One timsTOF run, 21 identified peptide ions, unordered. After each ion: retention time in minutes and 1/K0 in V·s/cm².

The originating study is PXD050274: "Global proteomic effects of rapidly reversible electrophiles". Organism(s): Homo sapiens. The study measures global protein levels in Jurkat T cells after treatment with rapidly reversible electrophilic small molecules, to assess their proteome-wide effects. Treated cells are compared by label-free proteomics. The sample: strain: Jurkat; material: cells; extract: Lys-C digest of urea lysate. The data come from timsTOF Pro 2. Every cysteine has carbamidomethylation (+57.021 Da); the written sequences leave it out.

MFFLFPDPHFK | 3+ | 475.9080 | 45.2 min | 0.773
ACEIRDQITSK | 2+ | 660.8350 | 19.0 min | 0.948
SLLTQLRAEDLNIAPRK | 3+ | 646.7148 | 34.4 min | 0.931
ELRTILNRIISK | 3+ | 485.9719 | 33.2 min | 0.773
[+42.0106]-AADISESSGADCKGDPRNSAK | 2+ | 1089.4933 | 19.7 min | 1.192
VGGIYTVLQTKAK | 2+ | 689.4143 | 28.9 min | 1.022
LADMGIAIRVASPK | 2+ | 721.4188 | 31.8 min | 1.086
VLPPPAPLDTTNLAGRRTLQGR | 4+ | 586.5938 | 37.6 min | 0.876
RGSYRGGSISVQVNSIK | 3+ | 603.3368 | 22.7 min | 0.881
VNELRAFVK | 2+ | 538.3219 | 25.9 min | 0.888
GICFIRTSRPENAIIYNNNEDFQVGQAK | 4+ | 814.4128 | 33.2 min | 1.022
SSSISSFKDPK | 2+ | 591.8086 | 19.1 min | 0.932
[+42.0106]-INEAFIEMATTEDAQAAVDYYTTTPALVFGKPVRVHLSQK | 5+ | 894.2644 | 46.4 min | 1.113
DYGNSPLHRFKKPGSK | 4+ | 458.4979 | 18.7 min | 0.774
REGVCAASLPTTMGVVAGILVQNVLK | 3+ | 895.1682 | 55.0 min | 1.007
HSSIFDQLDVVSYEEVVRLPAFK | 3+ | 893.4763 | 47.0 min | 1.093
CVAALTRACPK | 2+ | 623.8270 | 19.3 min | 0.961
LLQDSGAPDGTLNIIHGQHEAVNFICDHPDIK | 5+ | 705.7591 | 36.0 min | 0.976
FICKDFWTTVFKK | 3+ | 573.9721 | 37.3 min | 0.818
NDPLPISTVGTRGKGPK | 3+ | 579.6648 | 23.3 min | 0.861
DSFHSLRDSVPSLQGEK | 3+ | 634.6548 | 28.6 min | 0.887